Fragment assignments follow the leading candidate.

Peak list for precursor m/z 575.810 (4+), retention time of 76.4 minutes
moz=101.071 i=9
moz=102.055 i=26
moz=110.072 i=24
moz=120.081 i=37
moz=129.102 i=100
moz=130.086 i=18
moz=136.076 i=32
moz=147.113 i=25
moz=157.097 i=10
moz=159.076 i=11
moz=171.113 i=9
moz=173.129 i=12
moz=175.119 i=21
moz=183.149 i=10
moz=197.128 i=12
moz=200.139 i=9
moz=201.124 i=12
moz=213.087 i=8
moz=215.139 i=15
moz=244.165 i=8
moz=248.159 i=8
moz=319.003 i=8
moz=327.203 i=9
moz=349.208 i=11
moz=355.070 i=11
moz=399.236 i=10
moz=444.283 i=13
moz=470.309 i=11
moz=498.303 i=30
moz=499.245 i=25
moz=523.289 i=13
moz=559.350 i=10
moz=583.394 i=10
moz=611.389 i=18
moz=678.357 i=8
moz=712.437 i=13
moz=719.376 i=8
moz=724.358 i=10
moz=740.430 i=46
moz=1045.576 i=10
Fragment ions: 147.113 = y1 +K; 248.159 = y2 +T; 349.208 = y3 +T; 559.350 = y5 +PI; 719.376 = y6 +C(cam); 1045.576 = y9 +PTK; 523.289 = y9^2; 724.358 = y13^2; 399.236 = b3 +LRE; 498.303 = b4 +V; 611.389 = b5 +I; 740.430 = b6 +E; 129.102 = y1-H2O; 130.086 = y1-NH3; 444.283 = y4-H2O; 470.309 = a4; 583.394 = a5; 712.437 = a6; 327.203 = internal PTK; 102.055 = immonium E
Peptide matches:
  LREVIEIEDASPTKC(cam)PITTK - 99%
Formula: C99H170N26O34S; Theoretical neutral mass: 2299.2093 Da; Share of listed intensity explained: 58%; Bond coverage: 11 of 19; Source protein: Transcriptional regulator ATRX (ATRX, P46100); Location: 1517-1536; Organism: Homo sapiens; Stretches of unproven order: L1-E3, E8-S11, P12-K14, P16-I17

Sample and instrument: Sample origin: Homo sapiens. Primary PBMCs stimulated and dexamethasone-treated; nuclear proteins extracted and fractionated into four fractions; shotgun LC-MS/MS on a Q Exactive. Sample details: material: peripheral blood mononuclear cells; treatment: inflammatory stimulation plus dexamethasone; extract: nuclear proteins; method: Q Exactive LC-MS/MS. Peptides were generated by digestion with trypsin. These are HCD spectra.